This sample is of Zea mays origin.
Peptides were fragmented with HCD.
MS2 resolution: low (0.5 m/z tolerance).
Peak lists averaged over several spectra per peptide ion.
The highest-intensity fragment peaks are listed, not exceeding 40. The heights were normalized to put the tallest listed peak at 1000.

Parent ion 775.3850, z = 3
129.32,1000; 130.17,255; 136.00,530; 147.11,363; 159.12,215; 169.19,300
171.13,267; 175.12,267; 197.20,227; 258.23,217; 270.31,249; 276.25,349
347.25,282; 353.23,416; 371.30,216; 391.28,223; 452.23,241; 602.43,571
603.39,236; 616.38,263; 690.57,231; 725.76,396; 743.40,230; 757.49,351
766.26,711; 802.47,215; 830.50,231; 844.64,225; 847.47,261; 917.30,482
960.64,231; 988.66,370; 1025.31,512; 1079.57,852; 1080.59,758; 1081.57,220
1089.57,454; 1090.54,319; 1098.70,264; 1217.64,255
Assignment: KFTDLAGNIFKGDDEAPGTAEK
Assignment confidence: firm
Not ruled out: -
PTMs: none
Calculated monoisotopic mass: 2323.1332 Da
Intensity explained: 35%
Bond coverage: 9 of 21
Assignments:
147.11 → y1+
347.25 → y3+
602.43 → y6+
802.47 → y8+
1217.64 → y12+
917.30 → y18++
1098.70 → y21++
847.47 → b8+
960.64 → b9+
830.50 → b8-NH3+
258.23 → b2-H2O+ or y2-H2O+
276.25 → y2+ or b2+
1025.31 → b20++ or y20++
1089.57 → y11+ or b21++
603.39 → y6+ M+1